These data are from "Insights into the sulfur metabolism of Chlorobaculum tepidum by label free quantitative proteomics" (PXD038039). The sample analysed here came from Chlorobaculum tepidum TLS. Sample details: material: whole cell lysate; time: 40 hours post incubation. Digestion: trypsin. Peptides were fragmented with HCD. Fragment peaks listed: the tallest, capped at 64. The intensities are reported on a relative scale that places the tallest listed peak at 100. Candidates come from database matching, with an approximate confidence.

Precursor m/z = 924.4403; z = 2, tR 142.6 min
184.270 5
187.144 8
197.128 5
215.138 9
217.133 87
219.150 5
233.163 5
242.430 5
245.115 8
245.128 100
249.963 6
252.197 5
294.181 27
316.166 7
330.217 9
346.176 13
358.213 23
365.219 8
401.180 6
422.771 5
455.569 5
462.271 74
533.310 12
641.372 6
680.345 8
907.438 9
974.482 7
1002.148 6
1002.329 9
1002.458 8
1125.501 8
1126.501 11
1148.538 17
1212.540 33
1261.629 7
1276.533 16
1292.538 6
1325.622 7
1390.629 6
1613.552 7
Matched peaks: 294.181 (y2), 365.219 (y3), 462.271 (y4), 533.310 (y5), 680.345 (y6), 1276.533 (y12), 215.138 (b2), 1125.501 (y11-CH4SO), 1212.540 (y12-CH4SO), 1325.622 (y13-CH4SO), 197.128 (b2-H2O), 641.372 (b6-H2O), 187.144 (a2), 316.166 (int(PAF)), 346.176 (int(TPF)), 358.213 (int(PFI)), 1126.501 (y11-CH4SO 13C)
Proposed peptide: LTPFISSM[Oxidation]GSMM[Oxidation]APAFK
Assignment confidence: 0.65
Competing matches: LTPFISSMGSM[Oxidation]M[Oxidation]APAFK - 0.20; LTPFISSM[Oxidation]GSM[Oxidation]MAPAFK - 0.05
The peaks do not settle the modification site.
Protein: Heat shock protein, Hsp20 family (CT1970, Q8KB28)
Residues: 22-38
Measured neutral mass: 1846.866 Da